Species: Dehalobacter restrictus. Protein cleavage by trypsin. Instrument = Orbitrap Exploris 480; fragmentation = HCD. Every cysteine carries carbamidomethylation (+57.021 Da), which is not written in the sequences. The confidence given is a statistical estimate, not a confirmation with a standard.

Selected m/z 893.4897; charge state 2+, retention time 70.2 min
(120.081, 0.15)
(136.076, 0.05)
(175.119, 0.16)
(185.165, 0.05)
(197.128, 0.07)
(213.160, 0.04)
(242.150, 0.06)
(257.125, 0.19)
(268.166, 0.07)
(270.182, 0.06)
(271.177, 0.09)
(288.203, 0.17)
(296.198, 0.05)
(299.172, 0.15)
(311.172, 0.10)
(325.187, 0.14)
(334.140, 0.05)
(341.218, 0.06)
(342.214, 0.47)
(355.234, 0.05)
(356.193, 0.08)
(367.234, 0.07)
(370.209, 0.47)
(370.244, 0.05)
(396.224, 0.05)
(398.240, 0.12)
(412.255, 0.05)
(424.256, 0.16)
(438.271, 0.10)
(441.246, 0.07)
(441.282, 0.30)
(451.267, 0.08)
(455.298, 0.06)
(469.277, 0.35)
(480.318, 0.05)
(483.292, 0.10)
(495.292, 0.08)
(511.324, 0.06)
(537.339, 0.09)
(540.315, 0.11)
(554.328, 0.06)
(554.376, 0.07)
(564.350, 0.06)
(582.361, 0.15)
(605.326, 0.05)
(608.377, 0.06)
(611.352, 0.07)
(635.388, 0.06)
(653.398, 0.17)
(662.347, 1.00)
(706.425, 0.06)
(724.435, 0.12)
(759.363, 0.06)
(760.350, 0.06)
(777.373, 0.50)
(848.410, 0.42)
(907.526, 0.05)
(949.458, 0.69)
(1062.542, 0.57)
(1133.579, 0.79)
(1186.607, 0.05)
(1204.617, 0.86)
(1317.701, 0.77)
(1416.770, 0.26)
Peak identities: 175.119 [y1], 185.165 [internal LV-28], 213.160 [internal LV], 242.150 [internal AGL], 257.125 [b4], 270.182 [internal GLV], 271.177 [y2-17], 288.203 [y2], 299.172 [internal GAGL], 341.218 [internal AGLV], 342.214 [a5], 355.234 [internal VLAA], 370.209 [b5], 441.282 [a6], 451.267 [b6-18], 469.277 [b6], 564.350 [b7-18], 582.361 [b7], 605.326 [y5], 635.388 [b8-18], 653.398 [b8], 662.347 [y6], 706.425 [b9-18], 724.435 [b9], 759.363 [y7-18], 760.350 [y7-17], 777.373 [y7], 848.410 [y8], 949.458 [y9], 1062.542 [y10], 1133.579 [y11], 1186.607 [y12-18], 1204.617 [y12], 1317.701 [y13], 1416.770 [y14]
Best hit: AGAGLVLAALTAN(deam)GTSEIR
Conf.: confident
Not ruled out: n/a
Mods: deamidation on N13
Elemental formula: C76H132N22O27
Monoisotopic mass: 1784.9632 Da
Bonds covered: 13 of 18
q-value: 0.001
Protein match: UDP-N-acetylglucosamine 1-carboxyvinyltransferase (murA, A0A857DKA5)
Location: 371-389
Species: Dehalobacter restrictus
Residues the ladder does not order: A1-G4, T15-E17